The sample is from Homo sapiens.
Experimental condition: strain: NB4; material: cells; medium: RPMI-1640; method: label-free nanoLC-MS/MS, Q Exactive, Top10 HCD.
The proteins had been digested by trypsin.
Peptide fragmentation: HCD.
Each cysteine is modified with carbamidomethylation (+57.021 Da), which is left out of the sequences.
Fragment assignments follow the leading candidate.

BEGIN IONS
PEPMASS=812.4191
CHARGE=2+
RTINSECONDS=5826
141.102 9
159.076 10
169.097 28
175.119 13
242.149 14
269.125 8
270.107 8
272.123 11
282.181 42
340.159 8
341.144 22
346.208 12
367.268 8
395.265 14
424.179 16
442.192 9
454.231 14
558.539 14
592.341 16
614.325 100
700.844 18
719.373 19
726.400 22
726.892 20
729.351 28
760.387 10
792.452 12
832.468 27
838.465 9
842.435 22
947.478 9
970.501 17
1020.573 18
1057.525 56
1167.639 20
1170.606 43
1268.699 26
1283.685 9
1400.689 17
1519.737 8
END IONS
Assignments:
* 175.119 = y1
* 614.325 = y5
* 729.351 = y6
* 842.435 = y7
* 970.501 = y8
* 1057.525 = y9
* 1170.606 = y10
* 1283.685 = y11
* 726.400 = y13^2+
* 270.107 = b2
* 341.144 = b3
* 454.231 = b4
* 141.102 = int. PA-28
* 169.097 = int. PA
* 242.149 = int. QL
* 282.181 = int. PAI
* 395.265 = int. PAII
Top candidate: [Carbamyl]-Q[Deamidated]PAIISQLDPVNER
How sure: confident
Theoretical neutral mass: 1622.8264 Da | Precursor error: -1.7 ppm | Backbone bonds with an ion: 10 of 13 | From protein: ATP-dependent RNA helicase A (DHX9, Q08211) | Location: 1117-1130 | Precursor neutral mass: 1622.824 Da | Residues the ladder does not order: P10-E13